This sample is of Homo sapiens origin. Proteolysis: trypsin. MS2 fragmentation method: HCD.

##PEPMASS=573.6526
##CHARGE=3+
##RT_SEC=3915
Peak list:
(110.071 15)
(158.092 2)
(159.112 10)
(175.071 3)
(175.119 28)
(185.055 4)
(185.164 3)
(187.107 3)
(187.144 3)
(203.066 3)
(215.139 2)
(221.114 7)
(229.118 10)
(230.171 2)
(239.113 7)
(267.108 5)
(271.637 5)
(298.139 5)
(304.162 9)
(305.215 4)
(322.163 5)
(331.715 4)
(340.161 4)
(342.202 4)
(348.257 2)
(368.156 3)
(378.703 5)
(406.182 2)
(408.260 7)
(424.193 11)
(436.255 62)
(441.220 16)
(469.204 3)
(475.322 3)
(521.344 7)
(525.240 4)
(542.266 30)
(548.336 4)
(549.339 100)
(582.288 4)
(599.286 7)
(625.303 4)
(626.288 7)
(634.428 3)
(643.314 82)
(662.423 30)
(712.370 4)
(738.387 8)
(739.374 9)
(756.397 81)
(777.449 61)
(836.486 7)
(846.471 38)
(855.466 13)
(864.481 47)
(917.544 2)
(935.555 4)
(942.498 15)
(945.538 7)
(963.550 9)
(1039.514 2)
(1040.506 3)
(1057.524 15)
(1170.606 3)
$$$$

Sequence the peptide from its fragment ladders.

The precursor at m/z 573.6526, charge 3+, has a neutral mass of 1717.936 Da.

Reading the y ions from the C-terminus, with water plus a proton (19.018) as the start:
y1 175.119: +156.101 = R
y2 304.162: +129.043 = E
y3 441.220: +137.058 = H
y4 542.266: +101.046 = T
y5 643.314: +101.048 = T
y6 756.397: +113.083 = L/I
y7 855.466: +99.069 = V
y8 942.498: +87.032 = S
y9 1057.524: +115.026 = D
y10 1170.606: +113.082 = L/I
Beyond the last y ion, up to the whole peptide (MH+): 548.34 = tentatively F + P, or L/I + M, after taking off the terminal +304.21, order unknown

Reading the b ions from the N-terminus, with a proton (1.007) as the start:
b1 436.255: +435.248 = M with the terminal +304.21
b2 549.339: +113.084 = L/I
b3 662.423: +113.084 = L/I
b4 777.449: +115.026 = D
b5 864.481: +87.032 = S
b6 963.550: +99.069 = V

The match is the peptide [TMTpro]-MLLDSVLTTHER. Its calculated mass is 1717.936 Da. Caveat: nothing in these steps tells L from I.

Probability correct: 99%
Peak labels: 110.071 is Imm-H, 158.092 is y1-NH3, 159.112 is int(SV-CO), 175.071 is int(DS-CO), 175.119 is y1, 185.055 is int(DS-H2O), 187.107 is int(SV), 187.144 is int(LT-CO), 203.066 is int(DS), 215.139 is int(LT), 221.114 is y3(2+), 229.118 is int(LD), 239.113 is int(TH), 267.108 is int(HE), 271.637 is y4(2+), 304.162 is y2, 305.215 is cleaved tag, 322.163 is y5(2+), 340.161 is int(TTH), 342.202 is int(LLD), 368.156 is int(THE), 378.703 is y6(2+), 408.260 is a1, 424.193 is y3-NH3, 436.255 is b1, 441.220 is y3, 469.204 is int(TTHE), 521.344 is a2, 525.240 is y4-NH3, 542.266 is y4, 549.339 is b2, 625.303 is y5-H2O, 626.288 is y5-NH3, 634.428 is a3, 643.314 is y5, 662.423 is b3, 738.387 is y6-H2O, 739.374 is y6-NH3, 756.397 is y6, 777.449 is b4, 836.486 is a5, 846.471 is b5-H2O, 855.466 is y7, 864.481 is b5, 935.555 is a6, 942.498 is y8, 945.538 is b6-H2O, 963.550 is b6, 1039.514 is y9-H2O, 1040.506 is y9-NH3, 1057.524 is y9, 1170.606 is y10